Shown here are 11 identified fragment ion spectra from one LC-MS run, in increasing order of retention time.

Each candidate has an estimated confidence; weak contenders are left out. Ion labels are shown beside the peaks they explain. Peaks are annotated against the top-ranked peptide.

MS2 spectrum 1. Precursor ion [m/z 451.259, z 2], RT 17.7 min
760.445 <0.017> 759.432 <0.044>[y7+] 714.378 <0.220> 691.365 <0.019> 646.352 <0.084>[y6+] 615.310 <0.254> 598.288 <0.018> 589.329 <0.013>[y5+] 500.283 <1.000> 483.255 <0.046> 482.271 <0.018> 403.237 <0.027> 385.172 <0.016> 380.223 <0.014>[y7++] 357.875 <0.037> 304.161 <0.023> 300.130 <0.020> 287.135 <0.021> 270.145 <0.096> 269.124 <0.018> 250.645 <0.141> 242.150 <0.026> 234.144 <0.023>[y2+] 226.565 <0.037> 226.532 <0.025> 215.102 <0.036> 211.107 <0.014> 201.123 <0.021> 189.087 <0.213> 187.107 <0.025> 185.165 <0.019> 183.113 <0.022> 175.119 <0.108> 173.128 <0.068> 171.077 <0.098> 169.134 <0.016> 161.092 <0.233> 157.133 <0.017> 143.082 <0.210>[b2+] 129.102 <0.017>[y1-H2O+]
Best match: AALGNQISK 90%

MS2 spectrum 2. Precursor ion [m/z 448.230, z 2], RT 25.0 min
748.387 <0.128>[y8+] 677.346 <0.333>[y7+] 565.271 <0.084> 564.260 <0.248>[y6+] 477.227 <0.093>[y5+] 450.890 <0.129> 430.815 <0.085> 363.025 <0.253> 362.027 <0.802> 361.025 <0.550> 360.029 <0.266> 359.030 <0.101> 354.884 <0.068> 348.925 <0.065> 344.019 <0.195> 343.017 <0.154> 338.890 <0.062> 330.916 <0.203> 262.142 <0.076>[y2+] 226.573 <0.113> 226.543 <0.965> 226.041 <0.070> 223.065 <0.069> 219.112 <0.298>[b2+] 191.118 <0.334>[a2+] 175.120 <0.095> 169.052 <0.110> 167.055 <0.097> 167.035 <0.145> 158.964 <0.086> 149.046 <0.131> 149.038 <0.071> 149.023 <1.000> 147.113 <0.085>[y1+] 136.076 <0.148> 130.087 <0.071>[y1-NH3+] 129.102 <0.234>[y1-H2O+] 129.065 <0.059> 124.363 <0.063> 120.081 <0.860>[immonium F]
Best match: FALSGSADK 99%

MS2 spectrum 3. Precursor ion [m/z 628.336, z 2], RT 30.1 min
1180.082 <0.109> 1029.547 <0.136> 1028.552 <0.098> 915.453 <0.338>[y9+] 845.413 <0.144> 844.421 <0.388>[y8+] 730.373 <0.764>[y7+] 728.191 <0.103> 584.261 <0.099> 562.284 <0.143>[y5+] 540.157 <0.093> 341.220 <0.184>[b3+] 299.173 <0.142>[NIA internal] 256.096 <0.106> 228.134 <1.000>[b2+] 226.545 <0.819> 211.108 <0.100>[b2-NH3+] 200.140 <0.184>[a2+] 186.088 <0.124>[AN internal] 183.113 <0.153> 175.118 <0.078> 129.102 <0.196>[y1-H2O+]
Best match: LNIANPATGEQK 90%

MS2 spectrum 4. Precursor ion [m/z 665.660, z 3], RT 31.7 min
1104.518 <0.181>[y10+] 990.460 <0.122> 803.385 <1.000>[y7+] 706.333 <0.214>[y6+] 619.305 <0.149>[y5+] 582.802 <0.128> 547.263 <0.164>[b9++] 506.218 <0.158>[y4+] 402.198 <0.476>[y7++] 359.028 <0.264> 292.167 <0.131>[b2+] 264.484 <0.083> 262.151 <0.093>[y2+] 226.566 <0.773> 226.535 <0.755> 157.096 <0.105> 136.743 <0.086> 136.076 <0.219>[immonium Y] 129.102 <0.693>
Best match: YKENDKLSDVPSIDESR 99%

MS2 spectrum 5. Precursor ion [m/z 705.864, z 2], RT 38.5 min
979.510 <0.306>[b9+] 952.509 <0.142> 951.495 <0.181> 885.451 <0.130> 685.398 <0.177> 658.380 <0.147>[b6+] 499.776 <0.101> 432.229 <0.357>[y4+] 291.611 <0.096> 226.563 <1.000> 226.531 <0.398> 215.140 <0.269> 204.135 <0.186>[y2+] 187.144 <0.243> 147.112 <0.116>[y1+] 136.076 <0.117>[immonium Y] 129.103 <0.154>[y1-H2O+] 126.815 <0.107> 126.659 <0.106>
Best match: RTGFPVYSAPMGK 90%

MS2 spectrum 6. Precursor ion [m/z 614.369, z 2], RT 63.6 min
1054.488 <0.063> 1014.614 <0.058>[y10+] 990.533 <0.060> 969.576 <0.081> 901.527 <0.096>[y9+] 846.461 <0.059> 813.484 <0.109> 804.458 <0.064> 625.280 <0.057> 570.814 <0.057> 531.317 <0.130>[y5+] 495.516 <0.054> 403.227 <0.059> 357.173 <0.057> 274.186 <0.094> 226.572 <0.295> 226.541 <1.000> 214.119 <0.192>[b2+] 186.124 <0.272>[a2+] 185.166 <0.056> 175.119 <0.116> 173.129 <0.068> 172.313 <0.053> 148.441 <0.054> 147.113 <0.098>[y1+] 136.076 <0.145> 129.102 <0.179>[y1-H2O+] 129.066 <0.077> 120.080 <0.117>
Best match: NVIVSAIPSLSK 90%

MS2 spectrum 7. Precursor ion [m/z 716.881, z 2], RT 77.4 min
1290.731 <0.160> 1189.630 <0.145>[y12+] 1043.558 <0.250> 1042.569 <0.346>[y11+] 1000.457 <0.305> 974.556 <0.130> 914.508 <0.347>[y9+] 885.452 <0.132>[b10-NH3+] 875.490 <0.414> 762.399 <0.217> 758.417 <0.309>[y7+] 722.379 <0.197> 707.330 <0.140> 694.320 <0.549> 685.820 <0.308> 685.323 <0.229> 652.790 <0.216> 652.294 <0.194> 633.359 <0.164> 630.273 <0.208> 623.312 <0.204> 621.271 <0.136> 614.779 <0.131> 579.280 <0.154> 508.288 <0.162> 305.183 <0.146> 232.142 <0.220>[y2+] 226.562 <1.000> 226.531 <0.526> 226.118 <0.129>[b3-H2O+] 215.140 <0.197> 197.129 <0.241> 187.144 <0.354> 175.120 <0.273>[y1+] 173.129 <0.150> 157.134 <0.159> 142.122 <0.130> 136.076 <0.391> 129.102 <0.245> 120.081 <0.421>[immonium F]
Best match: AATFGAGVLNALDGR 90%

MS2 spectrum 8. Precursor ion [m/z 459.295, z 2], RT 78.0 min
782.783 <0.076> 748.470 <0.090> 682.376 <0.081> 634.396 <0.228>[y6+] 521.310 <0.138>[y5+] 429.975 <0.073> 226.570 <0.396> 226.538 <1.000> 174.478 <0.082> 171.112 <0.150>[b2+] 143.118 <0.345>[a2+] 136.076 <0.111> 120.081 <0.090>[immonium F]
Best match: GLILGLGFK 90%

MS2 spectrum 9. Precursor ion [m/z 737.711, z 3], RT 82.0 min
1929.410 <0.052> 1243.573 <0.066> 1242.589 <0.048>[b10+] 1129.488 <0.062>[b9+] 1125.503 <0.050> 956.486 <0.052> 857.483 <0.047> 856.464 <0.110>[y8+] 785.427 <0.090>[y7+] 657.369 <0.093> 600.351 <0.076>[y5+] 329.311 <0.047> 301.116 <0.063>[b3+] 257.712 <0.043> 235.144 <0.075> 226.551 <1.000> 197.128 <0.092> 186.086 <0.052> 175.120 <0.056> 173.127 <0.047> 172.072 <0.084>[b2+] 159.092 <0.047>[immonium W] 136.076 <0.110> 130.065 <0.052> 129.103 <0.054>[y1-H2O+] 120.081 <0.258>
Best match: NGEWEDRIELIAGQPVWAK 90%

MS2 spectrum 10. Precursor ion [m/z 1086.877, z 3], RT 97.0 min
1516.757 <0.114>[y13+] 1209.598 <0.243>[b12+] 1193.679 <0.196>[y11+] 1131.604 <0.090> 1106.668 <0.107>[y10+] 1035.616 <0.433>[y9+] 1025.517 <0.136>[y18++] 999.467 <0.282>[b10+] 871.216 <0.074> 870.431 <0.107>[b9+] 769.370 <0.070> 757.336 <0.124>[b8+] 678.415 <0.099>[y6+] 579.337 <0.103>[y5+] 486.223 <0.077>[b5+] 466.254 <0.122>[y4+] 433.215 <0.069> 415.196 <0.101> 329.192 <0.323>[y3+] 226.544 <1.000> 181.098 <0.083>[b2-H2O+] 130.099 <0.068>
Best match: TPGTEDGVLEPIPTFSTC[Carbamidomethyl]YSAPFIVLHPGR 90%

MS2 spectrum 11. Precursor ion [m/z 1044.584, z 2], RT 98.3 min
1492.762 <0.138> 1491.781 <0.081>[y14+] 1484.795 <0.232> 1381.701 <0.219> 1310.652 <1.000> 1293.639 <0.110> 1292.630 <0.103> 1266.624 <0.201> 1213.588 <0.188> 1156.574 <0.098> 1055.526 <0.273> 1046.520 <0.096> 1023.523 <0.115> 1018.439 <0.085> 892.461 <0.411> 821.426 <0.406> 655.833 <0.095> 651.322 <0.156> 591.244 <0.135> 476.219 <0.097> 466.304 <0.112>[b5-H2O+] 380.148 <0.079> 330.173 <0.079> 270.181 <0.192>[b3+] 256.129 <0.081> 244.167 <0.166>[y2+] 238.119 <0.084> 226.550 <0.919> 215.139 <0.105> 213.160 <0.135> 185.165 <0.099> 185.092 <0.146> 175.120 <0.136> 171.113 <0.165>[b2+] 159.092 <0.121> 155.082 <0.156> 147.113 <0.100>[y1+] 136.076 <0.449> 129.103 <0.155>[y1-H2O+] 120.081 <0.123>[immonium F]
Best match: AVVLTISSDNGLFELTALPK 90%

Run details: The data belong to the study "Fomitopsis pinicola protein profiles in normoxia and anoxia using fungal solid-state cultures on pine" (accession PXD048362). The specimen is from Fomitopsis pinicola. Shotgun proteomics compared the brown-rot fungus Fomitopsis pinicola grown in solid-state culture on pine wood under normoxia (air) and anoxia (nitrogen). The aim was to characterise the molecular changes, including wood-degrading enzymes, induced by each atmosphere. Protease used: trypsin. The instrument was Orbitrap Exploris 480.